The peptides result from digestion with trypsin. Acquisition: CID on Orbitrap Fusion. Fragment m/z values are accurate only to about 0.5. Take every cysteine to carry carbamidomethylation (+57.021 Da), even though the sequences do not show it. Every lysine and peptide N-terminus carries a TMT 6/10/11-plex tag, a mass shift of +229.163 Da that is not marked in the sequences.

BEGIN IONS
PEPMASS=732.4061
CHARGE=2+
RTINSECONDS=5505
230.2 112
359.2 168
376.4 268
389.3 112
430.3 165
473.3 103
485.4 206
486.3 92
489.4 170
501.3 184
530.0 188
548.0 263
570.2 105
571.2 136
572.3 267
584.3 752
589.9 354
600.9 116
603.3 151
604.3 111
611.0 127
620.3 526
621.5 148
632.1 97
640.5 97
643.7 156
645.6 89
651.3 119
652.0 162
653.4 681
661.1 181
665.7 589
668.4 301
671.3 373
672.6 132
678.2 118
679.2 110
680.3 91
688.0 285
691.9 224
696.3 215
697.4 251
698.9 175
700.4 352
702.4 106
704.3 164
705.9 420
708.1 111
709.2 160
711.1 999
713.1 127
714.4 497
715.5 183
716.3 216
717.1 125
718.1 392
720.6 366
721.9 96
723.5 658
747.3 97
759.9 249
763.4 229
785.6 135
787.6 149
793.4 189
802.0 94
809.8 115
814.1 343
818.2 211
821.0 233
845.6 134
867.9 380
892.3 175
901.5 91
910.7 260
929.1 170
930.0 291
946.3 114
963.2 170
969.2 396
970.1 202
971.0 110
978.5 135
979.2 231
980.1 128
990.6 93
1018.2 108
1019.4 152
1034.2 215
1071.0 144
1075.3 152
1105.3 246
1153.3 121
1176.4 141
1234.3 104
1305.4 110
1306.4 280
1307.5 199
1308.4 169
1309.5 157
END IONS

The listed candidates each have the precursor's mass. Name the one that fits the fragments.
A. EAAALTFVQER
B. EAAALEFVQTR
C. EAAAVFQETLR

(C)

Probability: 99%
Peaks accounted for: 359.2 [b1], 389.3 [y3], 430.3 [b2], 473.3 [a3], 501.3 [b3], 572.3 [b4], 653.4 [b5-H2O], 671.3 [b5], 723.5 [prec-H2O^2], 793.4 [y6], 892.3 [y7]